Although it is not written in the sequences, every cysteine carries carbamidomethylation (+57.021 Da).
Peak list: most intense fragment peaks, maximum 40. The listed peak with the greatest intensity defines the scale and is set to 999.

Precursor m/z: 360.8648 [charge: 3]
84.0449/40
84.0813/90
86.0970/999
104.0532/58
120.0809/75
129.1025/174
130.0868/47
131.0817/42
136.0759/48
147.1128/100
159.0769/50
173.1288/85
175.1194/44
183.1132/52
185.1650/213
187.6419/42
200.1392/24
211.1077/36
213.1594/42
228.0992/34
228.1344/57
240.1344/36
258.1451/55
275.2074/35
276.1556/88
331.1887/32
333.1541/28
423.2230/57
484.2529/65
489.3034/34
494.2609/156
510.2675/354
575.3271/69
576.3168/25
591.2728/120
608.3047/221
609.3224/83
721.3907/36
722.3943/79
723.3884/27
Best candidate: IGSTFGKTNR
Confidence: 0.99
Close rivals: nothing close
Theoretical neutral mass: 1079.5724 Da
Mass error: +0.2 ppm
Organism: Staphylococcus aureus
Neutral mass: 1079.573 Da
Marked peaks:
y1 +R 175.1194
y5 575.3271
y6 +F 722.3943
y9(2+) +GST 484.2529
b3 +IGS 258.1451
b3-H2O 240.1344
immonium K-NH3 84.0813
immonium L/I 86.0970
immonium F 120.0809

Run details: The analysed material came from Staphylococcus aureus. The study examines how the atypical small RNA RsaC of Staphylococcus aureus controls the oxidative stress response, manganese import and nutritional immunity. Label-free proteomics compared cytoplasmic proteins of tested strains grown for 6 h in BHI or in manganese-depleted (chelex-treated) BHI with or without added MnCl2. Sample details: material: cytoplasmic proteins; method: label-free nanoLC-MS/MS. Digest: trypsin.